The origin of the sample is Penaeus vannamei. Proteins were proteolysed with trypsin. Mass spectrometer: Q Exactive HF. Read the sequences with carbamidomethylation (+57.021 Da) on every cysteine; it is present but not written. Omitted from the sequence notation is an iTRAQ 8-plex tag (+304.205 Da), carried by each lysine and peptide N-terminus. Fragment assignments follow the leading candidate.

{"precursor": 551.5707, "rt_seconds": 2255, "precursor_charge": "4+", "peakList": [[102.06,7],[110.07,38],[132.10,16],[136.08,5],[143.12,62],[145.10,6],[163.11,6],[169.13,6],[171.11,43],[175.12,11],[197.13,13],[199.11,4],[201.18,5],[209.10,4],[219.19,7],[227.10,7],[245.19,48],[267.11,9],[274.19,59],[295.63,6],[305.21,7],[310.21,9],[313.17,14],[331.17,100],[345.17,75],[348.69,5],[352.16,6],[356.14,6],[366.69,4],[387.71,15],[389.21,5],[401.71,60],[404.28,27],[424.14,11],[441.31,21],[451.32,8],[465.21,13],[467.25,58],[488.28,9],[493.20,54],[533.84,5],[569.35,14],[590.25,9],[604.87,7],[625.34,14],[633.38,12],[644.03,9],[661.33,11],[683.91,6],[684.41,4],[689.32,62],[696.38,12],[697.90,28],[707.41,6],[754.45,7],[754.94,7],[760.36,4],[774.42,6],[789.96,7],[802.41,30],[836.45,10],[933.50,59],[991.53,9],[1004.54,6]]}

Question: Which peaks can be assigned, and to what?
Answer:
y1 175.12
y2 274.19
y3 389.21
y4 488.28
y5 625.34
y5++ 313.17
y6 696.38
y6++ 348.69
b1 404.28
b8++ 533.84
b9++ 569.35
b10++ 604.87
b11++ 633.38
b12++ 697.90
b13++ 754.45
b14++ 789.96
b17+++ 644.03
internal HVD 352.16
imm E 102.06
imm H 110.07
b13++ M+1 754.94

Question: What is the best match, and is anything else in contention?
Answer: VPLRPAGAAAGELAHVDVR - 99%

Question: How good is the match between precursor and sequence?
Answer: The error is -0.1 ppm relative to the theoretical m/z of 551.5708.